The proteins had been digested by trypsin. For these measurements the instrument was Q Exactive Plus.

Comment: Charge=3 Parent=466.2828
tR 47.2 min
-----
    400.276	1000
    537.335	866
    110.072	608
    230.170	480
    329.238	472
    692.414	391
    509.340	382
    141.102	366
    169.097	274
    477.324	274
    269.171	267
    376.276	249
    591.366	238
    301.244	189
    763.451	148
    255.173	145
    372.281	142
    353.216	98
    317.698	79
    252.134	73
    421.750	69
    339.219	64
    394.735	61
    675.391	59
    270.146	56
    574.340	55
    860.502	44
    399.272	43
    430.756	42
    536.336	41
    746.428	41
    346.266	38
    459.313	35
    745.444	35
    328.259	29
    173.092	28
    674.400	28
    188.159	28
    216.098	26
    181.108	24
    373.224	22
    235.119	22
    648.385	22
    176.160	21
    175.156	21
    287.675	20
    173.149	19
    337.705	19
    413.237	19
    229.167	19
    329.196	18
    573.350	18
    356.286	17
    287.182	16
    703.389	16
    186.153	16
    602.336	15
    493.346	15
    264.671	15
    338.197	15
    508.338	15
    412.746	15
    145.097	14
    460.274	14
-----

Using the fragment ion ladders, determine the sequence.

The precursor m/z of 466.2828 at charge 3+ translates to a neutral mass of 1395.827 Da.

From the C-terminus, the y series, with water plus one proton (19.018) as its origin:
y1 376.276: +357.258 = K(+229.16)
y2 477.324: +101.048 = T
y3 591.366: +114.042 = N
y4 692.414: +101.048 = T
y5 763.451: +71.037 = A
y6 860.502: +97.051 = P
Step from the last y ion to MH+: 536.33 = an open gap

b ions: N-terminus first, starting mass one proton (1.007):
b1 329.238: +328.231 = V with the terminal +229.16
b2 400.276: +71.038 = A
b3 537.335: +137.059 = H

Calculated mass 1395.824 Da; matched peptide [+229.1629]-VAHPATNTK[+229.1629].

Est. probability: 99%
Ion assignments: immonium H at 110.072, internal-PA-CO at 141.102, internal-AT-CO at 145.097, internal-PA at 169.097, internal-AT at 173.092, internal-TN at 216.098, cleaved tag at 230.170, internal-HP at 235.119, internal-PAT-H2O at 252.134, b3++ at 269.171, internal-PAT at 270.146, y3-H2O++ at 287.182, y3-NH3++ at 287.675, a1 at 301.244, b4++ at 317.698, b1 at 329.238, y4-H2O++ at 337.705, y4-NH3++ at 338.197, b5++ at 353.216, a2 at 372.281, y5-H2O++ at 373.224, y1 at 376.276, b6-H2O++ at 394.735, b2 at 400.276, y6-H2O++ at 421.750, y6++ at 430.756, y2-H2O at 459.313, precursor-H2O+++ at 460.274, y2 at 477.324, a3 at 509.340, b3 at 537.335, y3-H2O at 573.350, y3-NH3 at 574.340, y3 at 591.366, y4-H2O at 674.400, y4-NH3 at 675.391, y4 at 692.414, y5-H2O at 745.444, y5-NH3 at 746.428, y5 at 763.451, y6 at 860.502